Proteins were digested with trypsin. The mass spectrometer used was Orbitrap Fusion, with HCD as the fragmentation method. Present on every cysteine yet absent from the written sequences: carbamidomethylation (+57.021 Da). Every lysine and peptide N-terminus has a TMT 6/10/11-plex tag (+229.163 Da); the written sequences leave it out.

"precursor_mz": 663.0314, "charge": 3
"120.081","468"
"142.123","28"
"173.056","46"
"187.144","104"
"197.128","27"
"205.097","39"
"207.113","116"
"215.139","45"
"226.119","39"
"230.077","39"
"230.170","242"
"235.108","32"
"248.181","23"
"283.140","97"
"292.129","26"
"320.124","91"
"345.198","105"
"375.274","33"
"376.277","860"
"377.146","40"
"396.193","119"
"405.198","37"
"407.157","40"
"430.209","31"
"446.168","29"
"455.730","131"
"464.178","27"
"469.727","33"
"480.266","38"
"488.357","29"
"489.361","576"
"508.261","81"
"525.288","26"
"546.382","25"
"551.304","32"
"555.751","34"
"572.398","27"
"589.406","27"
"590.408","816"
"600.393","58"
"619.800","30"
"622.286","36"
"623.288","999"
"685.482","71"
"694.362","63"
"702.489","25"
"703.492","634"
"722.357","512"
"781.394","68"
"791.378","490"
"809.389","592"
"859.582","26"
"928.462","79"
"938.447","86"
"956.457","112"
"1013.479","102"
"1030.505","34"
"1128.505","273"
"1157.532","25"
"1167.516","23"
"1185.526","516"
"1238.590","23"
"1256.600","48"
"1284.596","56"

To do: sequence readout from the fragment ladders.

Charge 3+ and m/z 663.0314 put the neutral mass of the precursor at 1986.072 Da.

The y series is read from the C-terminus and starts from water plus a proton (19.018):
y1 376.277: +357.259 = K(+229.16)
y2 489.361: +113.084 = L/I
y3 590.408: +101.047 = T
y4 703.492: +113.084 = L/I
y(n) 859.582: +156.090 = tentatively R, or G + V, order unknown
The last y ion falls 1127.50 short of MH+, which corresponds to a gap that this step does not resolve

b series, N-terminal end first, starting from the mass of a proton (1.007):
b1 345.198: +344.191 = D with the terminal +229.16
b2 508.261: +163.063 = Y
b3 623.288: +115.027 = D
b4 722.357: +99.069 = V
b5 809.389: +87.032 = S
b6 956.457: +147.068 = F
b7 1013.479: +57.022 = G
b8 1128.505: +115.026 = D
b9 1185.526: +57.021 = G
b10 1284.596: +99.070 = V

Matched to DYDVSFGDGVLTIK, 1986.072 Da calc. The steps do not tell L from I, so the letters chosen there are not shown by the ladders.

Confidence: secure, 99%
Peak assignments:
* 120.081 = immonium F
* 173.056 = internal GD
* 187.144 = internal LT-CO
* 197.128 = internal LT-H2O
* 205.097 = internal FG
* 207.113 = internal SF-CO
* 215.139 = internal LT
* 230.077 = internal GDG
* 230.170 = cleaved tag
* 235.108 = internal SF
* 292.129 = internal SFG
* 320.124 = internal FGD
* 345.198 = b1
* 376.277 = y1
* 377.146 = internal FGDG
* 407.157 = internal SFGD
* 480.266 = a2
* 489.361 = y2
* 508.261 = b2
* 572.398 = y3-H2O
* 590.408 = y3
* 623.288 = b3
* 685.482 = y4-H2O
* 694.362 = a4
* 703.492 = y4
* 722.357 = b4
* 781.394 = a5
* 791.378 = b5-H2O
* 809.389 = b5
* 859.582 = y6
* 928.462 = a6
* 938.447 = b6-H2O
* 956.457 = b6
* 1013.479 = b7
* 1128.505 = b8
* 1157.532 = a9
* 1167.516 = b9-H2O
* 1185.526 = b9
* 1256.600 = a10
* 1284.596 = b10